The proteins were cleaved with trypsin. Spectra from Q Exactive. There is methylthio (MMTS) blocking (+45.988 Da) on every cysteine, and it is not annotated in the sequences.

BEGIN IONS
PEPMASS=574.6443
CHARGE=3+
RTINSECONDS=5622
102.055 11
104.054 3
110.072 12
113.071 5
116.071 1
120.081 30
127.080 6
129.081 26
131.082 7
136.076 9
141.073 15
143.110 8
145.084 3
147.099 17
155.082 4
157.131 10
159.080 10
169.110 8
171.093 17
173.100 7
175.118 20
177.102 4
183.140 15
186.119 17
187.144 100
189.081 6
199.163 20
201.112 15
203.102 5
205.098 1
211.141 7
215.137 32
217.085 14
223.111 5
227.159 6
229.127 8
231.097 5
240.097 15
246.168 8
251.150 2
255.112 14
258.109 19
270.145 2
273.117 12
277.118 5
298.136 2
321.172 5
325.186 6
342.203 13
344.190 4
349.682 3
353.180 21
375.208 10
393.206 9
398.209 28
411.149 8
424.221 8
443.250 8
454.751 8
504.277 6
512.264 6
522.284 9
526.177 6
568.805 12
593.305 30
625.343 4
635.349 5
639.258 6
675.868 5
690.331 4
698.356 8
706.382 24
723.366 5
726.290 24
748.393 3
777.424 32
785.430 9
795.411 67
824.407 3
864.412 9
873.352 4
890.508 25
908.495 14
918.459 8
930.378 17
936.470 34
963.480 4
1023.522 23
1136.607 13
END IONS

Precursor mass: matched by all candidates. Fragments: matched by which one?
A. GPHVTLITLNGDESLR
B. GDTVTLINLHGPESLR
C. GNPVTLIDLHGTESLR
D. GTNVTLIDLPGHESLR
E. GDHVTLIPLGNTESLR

Choose D, GTNVTLIDLPGHESLR. The matched b and y ions number 3 for A, 6 for B, 2 for C, 16 for D and 3 for E.

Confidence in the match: very high
Annotation: 795.411 y7, 398.209 y7^2+, 1023.522 y9, 175.118 y1, 255.112 b3-18, 908.495 y8, 342.203 internal-LID, 1136.607 y10, 273.117 b3, 568.805 y10^2+, 110.072 immonium H, 102.055 immonium E, 698.356 y6, 454.751 y8^2+, 443.250 internal-TLID, 131.082 a2, 504.277 y4, 512.264 y9^2+, 675.868 y12^2+, 321.172 y5^2+, 625.343 y11^2+, 349.682 y6^2+
Apparently also in the isolation window: TDGFSLDSCR [z=2] - 411.149 y3, 526.177 y4, 639.258 y5, 726.290 y6, 930.378 y8